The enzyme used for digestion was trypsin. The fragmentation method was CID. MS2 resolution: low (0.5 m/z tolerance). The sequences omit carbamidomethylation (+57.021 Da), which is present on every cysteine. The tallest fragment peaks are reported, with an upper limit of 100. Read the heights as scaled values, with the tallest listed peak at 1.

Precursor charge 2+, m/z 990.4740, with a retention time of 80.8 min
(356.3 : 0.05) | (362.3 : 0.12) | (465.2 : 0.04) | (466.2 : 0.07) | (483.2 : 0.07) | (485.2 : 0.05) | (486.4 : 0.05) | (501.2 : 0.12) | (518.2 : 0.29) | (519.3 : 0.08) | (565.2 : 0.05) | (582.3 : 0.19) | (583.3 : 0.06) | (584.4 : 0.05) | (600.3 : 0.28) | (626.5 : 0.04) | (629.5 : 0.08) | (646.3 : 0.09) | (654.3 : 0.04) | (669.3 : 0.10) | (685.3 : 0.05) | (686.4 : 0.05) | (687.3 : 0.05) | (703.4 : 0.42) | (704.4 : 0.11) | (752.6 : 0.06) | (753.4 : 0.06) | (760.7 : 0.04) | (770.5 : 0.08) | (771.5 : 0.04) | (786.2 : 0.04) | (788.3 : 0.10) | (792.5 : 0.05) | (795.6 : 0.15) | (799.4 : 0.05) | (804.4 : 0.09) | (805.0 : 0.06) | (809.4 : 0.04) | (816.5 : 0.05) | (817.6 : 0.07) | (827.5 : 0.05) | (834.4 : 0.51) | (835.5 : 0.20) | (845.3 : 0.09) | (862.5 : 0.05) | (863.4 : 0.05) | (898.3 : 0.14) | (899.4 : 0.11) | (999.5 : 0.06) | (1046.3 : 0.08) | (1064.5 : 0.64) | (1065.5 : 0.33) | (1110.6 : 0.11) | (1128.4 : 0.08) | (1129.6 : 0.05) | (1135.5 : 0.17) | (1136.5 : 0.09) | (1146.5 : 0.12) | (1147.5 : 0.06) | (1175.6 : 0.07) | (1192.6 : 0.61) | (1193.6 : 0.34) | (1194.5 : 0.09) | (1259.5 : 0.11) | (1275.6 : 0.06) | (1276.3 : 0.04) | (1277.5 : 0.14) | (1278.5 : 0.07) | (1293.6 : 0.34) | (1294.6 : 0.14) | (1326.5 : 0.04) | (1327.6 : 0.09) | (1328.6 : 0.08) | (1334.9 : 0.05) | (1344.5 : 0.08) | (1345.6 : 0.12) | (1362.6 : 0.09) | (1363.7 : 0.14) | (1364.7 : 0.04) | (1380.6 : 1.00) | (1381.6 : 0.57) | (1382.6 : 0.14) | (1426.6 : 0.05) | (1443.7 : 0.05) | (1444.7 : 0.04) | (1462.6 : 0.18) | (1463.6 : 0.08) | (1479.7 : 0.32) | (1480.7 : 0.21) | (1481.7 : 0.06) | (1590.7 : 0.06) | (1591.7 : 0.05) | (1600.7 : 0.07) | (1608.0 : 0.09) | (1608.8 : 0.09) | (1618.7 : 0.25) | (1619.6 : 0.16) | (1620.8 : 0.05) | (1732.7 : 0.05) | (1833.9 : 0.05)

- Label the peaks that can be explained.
  362.3 -> y3 +NTK | 518.2 -> y5 +GV | 646.3 -> y6 +Q | 703.4 -> y7 +G | 834.4 -> y8 +M | 1064.5 -> y10 +TE | 1135.5 -> y11 +A | 1192.6 -> y12 +G | 1293.6 -> y13 +T | 1380.6 -> y14 +S | 1479.7 -> y15 +V | 804.4 -> y16 2+ +Q | 501.2 -> b5 | 600.3 -> b6 +V | 687.3 -> b7 +S | 788.3 -> b8 +T | 845.3 -> b9 +G | 1146.5 -> b12 +ATE | 1277.5 -> b13 +M | 1462.6 -> b15 +GQ | 1618.7 -> b17 +GV | 1732.7 -> b18 +N | 1833.9 -> b19 +T | 685.3 -> y7-H2O | 816.5 -> y8-H2O | 1175.6 -> y12-NH3 | 1275.6 -> y13-H2O | 1362.6 -> y14-H2O | 1363.7 -> y14-NH3 | 795.6 -> y16-H2O 2+ | 483.2 -> b5-H2O | 582.3 -> b6-H2O | 669.3 -> b7-H2O | 827.5 -> b9-H2O | 898.3 -> b10-H2O | 999.5 -> b11-H2O | 1128.4 -> b12-H2O | 1259.5 -> b13-H2O | 1600.7 -> b17-H2O | 519.3 -> y5 13C | 704.4 -> y7 13C | 835.5 -> y8 13C | 1065.5 -> y10 13C | 1136.5 -> y11 13C | 1147.5 -> b12 13C | 1193.6 -> y12 13C | 1278.5 -> b13 13C | 1294.6 -> y13 13C | 1364.7 -> y14-NH3 13C | 1381.6 -> y14 13C | 1463.6 -> b15 13C | 1480.7 -> y15 13C | 1619.6 -> b17 13C

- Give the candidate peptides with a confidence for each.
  {"DGTVQVSTGATEMGQGVNTK": "99%"}

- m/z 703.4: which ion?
  The m/z 703.4 peak is y7, meaning the last 7 residues (GQGVNTK), charge 1+.

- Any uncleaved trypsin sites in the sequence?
  Count: 0.

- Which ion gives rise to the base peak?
  The annotation at m/z 1380.6 is y14, which stands for the last 14 residues (STGATEMGQGVNTK), charge 1+.